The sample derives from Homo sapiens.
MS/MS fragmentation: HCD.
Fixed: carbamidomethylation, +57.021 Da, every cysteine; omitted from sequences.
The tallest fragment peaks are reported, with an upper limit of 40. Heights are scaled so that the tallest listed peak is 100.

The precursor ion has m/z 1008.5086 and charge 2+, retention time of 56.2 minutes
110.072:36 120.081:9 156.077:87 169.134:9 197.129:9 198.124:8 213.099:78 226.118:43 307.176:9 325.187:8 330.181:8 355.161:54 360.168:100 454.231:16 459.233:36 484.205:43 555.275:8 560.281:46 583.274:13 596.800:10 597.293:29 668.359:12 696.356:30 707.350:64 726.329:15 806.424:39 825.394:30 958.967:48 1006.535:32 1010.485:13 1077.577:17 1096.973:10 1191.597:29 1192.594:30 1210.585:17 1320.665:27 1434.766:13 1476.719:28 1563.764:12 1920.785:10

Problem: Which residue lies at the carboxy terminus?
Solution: H (histidine).

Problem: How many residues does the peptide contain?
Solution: Residue count: 18.

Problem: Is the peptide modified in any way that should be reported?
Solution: No modifications to list.

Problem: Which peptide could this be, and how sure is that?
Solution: VPQEELENASLVFTVFGH
Chance of being right: 0.99

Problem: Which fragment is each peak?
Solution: 110.072 is imm(H), 120.081 is imm(F), 156.077 is y1, 169.134 is a2, 197.129 is b2, 198.124 is PQ-28 internal, 213.099 is y2, 226.118 is PQ internal, 307.176 is b3-18, 325.187 is b3, 355.161 is PQE internal, 360.168 is y3, 454.231 is b4, 459.233 is y4, 484.205 is PQEE internal, 555.275 is a5, 560.281 is y5, 583.274 is b5, 597.293 is PQEEL internal, 668.359 is a6, 696.356 is b6, 707.350 is y6, 726.329 is PQEELE internal, 806.424 is y7, 825.394 is b7, 958.967 is y17^2, 1006.535 is y9, 1010.485 is b9, 1077.577 is y10, 1191.597 is y11, 1192.594 is b11-18, 1210.585 is b11, 1320.665 is y12

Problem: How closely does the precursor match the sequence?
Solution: +1.3 ppm, based on a calculated m/z of 1008.5073.

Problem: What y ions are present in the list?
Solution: y1, y2, y3, y4, y5, y6, y7, y9, y10, y11, y12 and y17.